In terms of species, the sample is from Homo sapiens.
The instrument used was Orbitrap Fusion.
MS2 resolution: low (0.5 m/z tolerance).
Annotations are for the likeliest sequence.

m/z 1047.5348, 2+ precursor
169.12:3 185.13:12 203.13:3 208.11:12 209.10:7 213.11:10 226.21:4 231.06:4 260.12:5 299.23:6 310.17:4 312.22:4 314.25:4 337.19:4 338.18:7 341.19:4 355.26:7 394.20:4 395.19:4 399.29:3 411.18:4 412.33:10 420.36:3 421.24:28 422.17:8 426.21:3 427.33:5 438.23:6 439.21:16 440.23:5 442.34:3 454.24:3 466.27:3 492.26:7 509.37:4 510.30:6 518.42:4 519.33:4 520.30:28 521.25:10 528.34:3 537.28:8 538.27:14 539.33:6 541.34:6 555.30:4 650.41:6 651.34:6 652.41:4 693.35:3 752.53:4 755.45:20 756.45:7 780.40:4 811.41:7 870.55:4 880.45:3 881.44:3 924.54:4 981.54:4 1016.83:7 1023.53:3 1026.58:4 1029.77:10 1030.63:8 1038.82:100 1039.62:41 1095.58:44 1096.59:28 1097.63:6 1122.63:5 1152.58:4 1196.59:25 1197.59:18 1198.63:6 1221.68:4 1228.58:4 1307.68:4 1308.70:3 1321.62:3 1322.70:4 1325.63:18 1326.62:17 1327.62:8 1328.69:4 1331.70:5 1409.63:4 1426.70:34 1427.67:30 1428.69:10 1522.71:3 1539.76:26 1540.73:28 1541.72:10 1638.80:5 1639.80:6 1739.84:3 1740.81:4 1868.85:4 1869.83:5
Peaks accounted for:
mz,ion
185.13,y1+
299.23,y2+
412.33,y3+
541.34,y4+
755.45,y6+
1095.58,y9+
1196.59,y10+
1325.63,y11+
1426.70,y12+
1539.76,y13+
1638.80,y14+
1739.84,y15+
226.21,b2+
355.26,b3+
555.30,b5+
1096.59,b10+
394.20,y3-H2O+
395.19,y3-NH3+
1307.68,y11-H2O+
1409.63,y12-NH3+
1522.71,y13-NH3+
208.11,b2-H2O+
337.19,b3-H2O+
338.18,b3-NH3+
438.23,b4-H2O+
439.21,b4-NH3+
537.28,b5-H2O+
538.27,b5-NH3+
650.41,b6-H2O+
651.34,b6-NH3+
752.53,b7-NH3+
880.45,b8-H2O+
1321.62,b12-H2O+
1322.70,b12-NH3+
1038.82,precursor-H2O++
440.23,b4-NH3+ M+1
539.33,b5-NH3+ M+1
756.45,y6+ M+1
1097.63,b10+ M+1
1197.59,y10+ M+1
1326.62,y11+ M+1
1427.67,y12+ M+1
1540.73,y13+ M+1
1639.80,y14+ M+1
1740.81,y15+ M+1
Candidate: QPETVLTETPQDTIELNR(+10.01) - high, 99%
PTMs: a heavy SILAC label on R18
Formula: C82[13C]6H146N20[15N]4O34
Calculated monoisotopic mass: 2093.0516 Da
Error: +1.6 ppm
Matched intensity: 62%
Bond coverage: 14 of 17
Neutral mass: 2093.055 Da